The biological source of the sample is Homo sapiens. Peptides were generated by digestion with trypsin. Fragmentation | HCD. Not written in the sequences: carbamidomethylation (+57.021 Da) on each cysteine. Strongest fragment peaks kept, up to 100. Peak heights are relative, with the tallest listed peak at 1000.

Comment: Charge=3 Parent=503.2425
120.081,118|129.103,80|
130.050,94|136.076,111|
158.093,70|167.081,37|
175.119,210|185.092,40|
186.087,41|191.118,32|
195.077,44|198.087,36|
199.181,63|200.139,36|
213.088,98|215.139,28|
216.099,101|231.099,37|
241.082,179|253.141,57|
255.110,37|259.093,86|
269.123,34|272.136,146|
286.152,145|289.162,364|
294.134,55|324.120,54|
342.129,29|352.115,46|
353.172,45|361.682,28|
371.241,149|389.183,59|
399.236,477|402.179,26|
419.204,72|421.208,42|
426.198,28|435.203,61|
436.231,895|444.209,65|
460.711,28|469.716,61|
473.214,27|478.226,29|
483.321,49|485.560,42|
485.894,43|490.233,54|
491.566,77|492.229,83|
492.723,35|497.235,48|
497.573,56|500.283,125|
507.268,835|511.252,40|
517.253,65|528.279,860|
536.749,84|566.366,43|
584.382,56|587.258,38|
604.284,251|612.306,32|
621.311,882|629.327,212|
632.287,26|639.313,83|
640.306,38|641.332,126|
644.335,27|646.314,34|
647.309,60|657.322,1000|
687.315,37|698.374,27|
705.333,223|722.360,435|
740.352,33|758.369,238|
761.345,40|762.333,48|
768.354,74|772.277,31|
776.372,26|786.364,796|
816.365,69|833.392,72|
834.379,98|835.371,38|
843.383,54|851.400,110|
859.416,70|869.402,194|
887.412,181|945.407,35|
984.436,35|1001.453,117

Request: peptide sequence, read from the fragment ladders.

Charge 3+ and m/z 503.2425 put the neutral mass of the precursor at 1506.706 Da.

The y-ion series, read from the C-terminus, with a start of 19.018 (water plus a proton):
y1 175.119: +156.101 = R
y2 289.162: +114.043 = N
y3 436.231: +147.069 = F
y4 507.268: +71.037 = A
y5 621.311: +114.043 = N
y6 722.360: +101.049 = T
y7 851.400: +129.040 = E
Subtract the last y ion from the whole peptide (MH+): 656.31 = a gap (residues unknown)

For the b series, read from the N-terminus and start from a proton (1.007):
b2 286.152: +285.145 = a gap (could be E + R, or V + W, in either order)
b3 399.236: +113.084 = L/I
b4 528.279: +129.043 = E
b5 657.322: +129.043 = E
b6 786.364: +129.042 = E
b7 887.412: +101.048 = T
b8 1001.453: +114.041 = N

These steps get as far as <gap 285.145>LEEETNAFNR, leaving the gaps open. Leu and Ile weigh the same, so both are written L.

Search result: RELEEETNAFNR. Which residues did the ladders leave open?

285.145 = RE (calculated 285.144)
Calculated mass 1506.706 Da; observed 1506.706 Da.

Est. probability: 99%
Fragment assignments: 120.081 immonium F | 158.093 y1-NH3 | 175.119 y1 | 186.087 int(NA) | 191.118 b3-H2O++ | 198.087 int(TN-H2O) | 213.088 int(ET-H2O) | 216.099 int(TN) | 231.099 int(ET) | 241.082 int(EE-H2O) | 259.093 int(EE) | 269.123 b2-NH3 | 272.136 y2-NH3 | 286.152 b2 | 289.162 y2 | 353.172 y6-NH3++ | 361.682 y6++ | 371.241 a3 | 399.236 b3 | 419.204 y3-NH3 | 435.203 b7-H2O++ | 436.231 y3 | 444.209 b7++ | 492.229 b8-H2O++ | 492.723 b8-NH3++ | 497.235 prec-H2O+++ | 497.573 prec-NH3+++ | 500.283 a4 | 507.268 y4 | 511.252 b4-NH3 | 528.279 b4 | 536.749 b9++ | 604.284 y5-NH3 | 621.311 y5 | 629.327 a5 | 639.313 b5-H2O | 657.322 b5 | 705.333 y6-NH3 | 722.360 y6 | 758.369 a6 | 768.354 b6-H2O | 786.364 b6 | 833.392 y7-H2O | 834.379 y7-NH3 | 851.400 y7 | 859.416 a7 | 869.402 b7-H2O | 887.412 b7 | 984.436 b8-NH3 | 1001.453 b8